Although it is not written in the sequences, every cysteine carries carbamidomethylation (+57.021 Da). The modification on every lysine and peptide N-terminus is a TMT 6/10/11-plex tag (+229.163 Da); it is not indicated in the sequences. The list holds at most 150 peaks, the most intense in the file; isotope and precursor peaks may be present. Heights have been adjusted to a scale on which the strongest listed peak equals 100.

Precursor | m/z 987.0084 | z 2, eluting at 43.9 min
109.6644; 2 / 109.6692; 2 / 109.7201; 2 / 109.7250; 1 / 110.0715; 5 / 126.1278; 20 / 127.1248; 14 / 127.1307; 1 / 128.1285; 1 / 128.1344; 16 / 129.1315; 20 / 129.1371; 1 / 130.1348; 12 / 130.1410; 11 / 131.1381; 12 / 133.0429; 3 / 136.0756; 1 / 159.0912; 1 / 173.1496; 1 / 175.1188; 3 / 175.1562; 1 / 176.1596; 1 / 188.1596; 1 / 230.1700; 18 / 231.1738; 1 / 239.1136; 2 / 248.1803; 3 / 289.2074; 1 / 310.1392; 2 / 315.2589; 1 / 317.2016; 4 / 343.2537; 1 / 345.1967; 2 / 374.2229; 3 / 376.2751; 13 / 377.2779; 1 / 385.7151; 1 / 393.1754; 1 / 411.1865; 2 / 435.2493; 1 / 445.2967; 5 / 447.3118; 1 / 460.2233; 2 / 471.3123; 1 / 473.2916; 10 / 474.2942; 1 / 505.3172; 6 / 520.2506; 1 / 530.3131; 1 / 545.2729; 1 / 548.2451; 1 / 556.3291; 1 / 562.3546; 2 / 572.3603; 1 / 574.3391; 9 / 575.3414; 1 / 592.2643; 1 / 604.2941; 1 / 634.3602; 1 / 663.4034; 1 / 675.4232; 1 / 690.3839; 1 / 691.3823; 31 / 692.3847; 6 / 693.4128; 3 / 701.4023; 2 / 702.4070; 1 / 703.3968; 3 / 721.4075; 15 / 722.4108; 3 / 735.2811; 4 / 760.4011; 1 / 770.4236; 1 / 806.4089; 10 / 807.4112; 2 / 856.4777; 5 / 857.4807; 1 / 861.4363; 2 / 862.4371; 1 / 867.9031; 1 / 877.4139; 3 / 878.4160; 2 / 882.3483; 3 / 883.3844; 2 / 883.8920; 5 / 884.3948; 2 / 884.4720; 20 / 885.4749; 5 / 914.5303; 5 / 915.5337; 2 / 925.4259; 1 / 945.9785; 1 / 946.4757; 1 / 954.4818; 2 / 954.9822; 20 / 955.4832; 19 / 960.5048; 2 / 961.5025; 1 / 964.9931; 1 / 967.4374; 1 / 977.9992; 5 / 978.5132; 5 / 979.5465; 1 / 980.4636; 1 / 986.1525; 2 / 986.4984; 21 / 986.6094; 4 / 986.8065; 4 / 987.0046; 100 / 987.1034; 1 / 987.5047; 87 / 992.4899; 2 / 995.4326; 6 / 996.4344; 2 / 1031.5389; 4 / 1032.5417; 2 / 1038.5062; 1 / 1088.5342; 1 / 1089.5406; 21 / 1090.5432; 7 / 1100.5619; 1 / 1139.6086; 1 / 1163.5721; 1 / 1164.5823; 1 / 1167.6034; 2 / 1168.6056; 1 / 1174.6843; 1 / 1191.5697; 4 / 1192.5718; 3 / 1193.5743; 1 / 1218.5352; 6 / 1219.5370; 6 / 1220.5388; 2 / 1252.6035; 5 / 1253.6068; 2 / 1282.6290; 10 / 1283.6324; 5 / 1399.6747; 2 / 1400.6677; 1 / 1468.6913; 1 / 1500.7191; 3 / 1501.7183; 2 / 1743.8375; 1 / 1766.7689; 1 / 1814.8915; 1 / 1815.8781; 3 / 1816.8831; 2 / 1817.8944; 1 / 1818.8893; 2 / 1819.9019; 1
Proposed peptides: {"SGVTFYPWN[+0.9840]GEEK": "99%"}
Modifications: deamidation on N9
Molecular formula: C86[13C]8H135N17[15N]2O27
Monoisotopic mass: 1971.9984 Da
Intensity explained: 70%
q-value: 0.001
Neutral mass: 1972.002 Da
Order not shown by the fragments: none
Fragment annotation:
376.2751  y1
505.3172  y2
634.3602  y3
691.3823  y4
806.4089  y5
992.4899  y6
1089.5406  y7
545.2729  y7++
1252.6035  y8
1399.6747  y9
1500.7191  y10
317.2016  b1
374.2229  b2
473.2916  b3
574.3391  b4
721.4075  b5
884.4720  b6
1167.6034  b8
1282.6290  b9
1468.6913  b11
556.3291  b4-H2O
703.3968  b5-H2O
289.2074  a1
445.2967  a3
693.4128  a5
856.4777  a6
1139.6086  a8
977.9992  precursor-H2O++
987.0046  precursor++
136.0756  imm(Y)
159.0912  imm(W)
230.1700  intact tag
126.1278  tag reporter
127.1248  tag reporter
127.1307  tag reporter
128.1285  tag reporter
128.1344  tag reporter
129.1315  tag reporter
129.1371  tag reporter
130.1348  tag reporter
130.1410  tag reporter
131.1381  tag reporter
231.1738  intact tag isotope
377.2779  y1 isotope
474.2942  b3 isotope
575.3414  b4 isotope
692.3847  y4 isotope
722.4108  b5 isotope
807.4112  y5 isotope
857.4807  a6 isotope
885.4749  b6 isotope
987.5047  precursor++ isotope
1090.5432  y7 isotope
1168.6056  b8 isotope
1253.6068  y8 isotope
1283.6324  b9 isotope
1400.6677  y9 isotope
1501.7183  y10 isotope

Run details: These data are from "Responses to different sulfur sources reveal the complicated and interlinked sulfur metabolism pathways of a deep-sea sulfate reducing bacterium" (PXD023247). Origin (species): Oceanidesulfovibrio marinus. Digested with trypsin. The peptide ions were fragmented by HCD; the mass spectrometer was Q Exactive Plus.